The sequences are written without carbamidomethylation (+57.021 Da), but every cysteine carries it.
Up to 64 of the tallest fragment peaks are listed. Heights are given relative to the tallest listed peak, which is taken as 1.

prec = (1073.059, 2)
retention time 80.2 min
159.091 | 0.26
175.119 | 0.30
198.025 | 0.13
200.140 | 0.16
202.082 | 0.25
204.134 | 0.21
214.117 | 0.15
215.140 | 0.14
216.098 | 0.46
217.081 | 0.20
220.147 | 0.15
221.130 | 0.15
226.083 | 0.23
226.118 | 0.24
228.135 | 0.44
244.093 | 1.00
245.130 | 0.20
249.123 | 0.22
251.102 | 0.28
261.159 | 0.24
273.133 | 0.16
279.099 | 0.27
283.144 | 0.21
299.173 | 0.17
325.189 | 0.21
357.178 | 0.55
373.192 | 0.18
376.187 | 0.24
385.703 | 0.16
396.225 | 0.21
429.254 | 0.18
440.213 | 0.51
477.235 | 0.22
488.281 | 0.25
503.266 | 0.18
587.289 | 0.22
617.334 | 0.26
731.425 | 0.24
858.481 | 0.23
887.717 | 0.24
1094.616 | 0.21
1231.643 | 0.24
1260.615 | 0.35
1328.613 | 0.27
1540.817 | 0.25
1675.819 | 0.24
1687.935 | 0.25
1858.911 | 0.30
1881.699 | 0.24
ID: NELTFLDLNVQQIENLNK
ID confidence: 90%
Mods: none
Chemical formula: C94H153N25O32
Calculated mass: 2144.1113 Da
Explained intensity: 37%
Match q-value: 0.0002
Organism: Elysia crispata
Measured neutral mass: 2144.103 Da
Fragment matches: 216.098 [a2], 226.083 [b2-H2O], 244.093 [b2], 261.159 [y2], 357.178 [b3], 376.187 [FLD internal], 440.213 [b4-H2O], 477.235 [TFLD internal], 488.281 [y4], 587.289 [b5-H2O], 617.334 [y5], 858.481 [y7], 1540.817 [y13]

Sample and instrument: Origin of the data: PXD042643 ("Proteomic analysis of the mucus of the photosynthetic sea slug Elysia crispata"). Sample organism: Elysia crispata. The study characterises the protein composition of mucus secreted by the photosynthetic sea slug Elysia crispata. Mucus was collected from laboratory-reared adults as three pooled samples (seven animals each) to assess sampling reproducibility and annotate mucus protein functions. Recorded for this sample: material: mucus; time: adult. The digesting enzyme was trypsin. The measurements used Q Exactive as the mass spectrometer and HCD for fragmentation.